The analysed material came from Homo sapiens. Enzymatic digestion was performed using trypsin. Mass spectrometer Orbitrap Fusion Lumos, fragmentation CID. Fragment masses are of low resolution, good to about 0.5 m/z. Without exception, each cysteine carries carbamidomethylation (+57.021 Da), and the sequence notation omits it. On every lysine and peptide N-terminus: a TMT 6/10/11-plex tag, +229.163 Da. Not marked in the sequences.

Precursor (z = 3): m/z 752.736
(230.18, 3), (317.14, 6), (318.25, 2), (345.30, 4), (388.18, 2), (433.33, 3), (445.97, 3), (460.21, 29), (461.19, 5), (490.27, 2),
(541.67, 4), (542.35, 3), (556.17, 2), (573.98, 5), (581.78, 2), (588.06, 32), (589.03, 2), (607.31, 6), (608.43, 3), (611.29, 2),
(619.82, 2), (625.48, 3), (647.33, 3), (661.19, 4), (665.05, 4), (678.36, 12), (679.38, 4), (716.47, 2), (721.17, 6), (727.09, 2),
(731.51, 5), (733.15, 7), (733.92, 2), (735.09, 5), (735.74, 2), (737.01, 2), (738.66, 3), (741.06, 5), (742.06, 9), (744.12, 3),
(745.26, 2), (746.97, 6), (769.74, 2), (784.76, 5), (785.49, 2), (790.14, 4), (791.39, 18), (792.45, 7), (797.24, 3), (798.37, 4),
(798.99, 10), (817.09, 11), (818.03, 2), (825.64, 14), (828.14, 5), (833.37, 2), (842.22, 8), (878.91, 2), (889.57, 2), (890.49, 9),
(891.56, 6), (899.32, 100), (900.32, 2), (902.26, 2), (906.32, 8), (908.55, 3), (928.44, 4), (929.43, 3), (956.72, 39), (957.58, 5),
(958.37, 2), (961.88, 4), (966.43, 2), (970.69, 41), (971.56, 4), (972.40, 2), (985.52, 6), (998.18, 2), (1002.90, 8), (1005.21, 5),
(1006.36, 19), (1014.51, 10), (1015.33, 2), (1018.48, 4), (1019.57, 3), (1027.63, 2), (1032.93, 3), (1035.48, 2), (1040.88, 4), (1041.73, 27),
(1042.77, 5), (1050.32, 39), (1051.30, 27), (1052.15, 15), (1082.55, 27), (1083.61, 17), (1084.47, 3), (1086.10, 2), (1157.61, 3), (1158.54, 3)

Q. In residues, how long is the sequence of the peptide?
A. Residues: 19.

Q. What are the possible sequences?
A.
1) DDFALVQRPGPGLSQEAAR, probability 99%

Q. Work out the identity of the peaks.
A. 317.14 is y3, 460.21 is b2, 461.19 is b2 M+1, 588.06 is b8 2+, 607.31 is b3, 608.43 is b3 M+1, 619.82 is y12 2+, 678.36 is b4, 679.38 is b4 M+1, 742.06 is b12 2+, 791.39 is b5, 792.45 is b5 M+1, 825.64 is y16 2+, 890.49 is b6, 891.56 is b6 M+1, 899.32 is y17 2+, 906.32 is b15 2+, 928.44 is y9, 956.72 is y18 2+, 970.69 is b16 2+, 985.52 is y10, 1006.36 is b17 2+, 1018.48 is b7, 1041.73 is b18 2+, 1082.55 is y11, 1083.61 is y11 M+1, 1157.61 is b8-NH3, 1158.54 is b8-NH3 M+1

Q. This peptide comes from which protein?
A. Coiled-coil and C2 domain-containing protein 1A (CC2D1A, Q6P1N0), residues 556 to 574.

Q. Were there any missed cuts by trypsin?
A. Missed cleavages: none.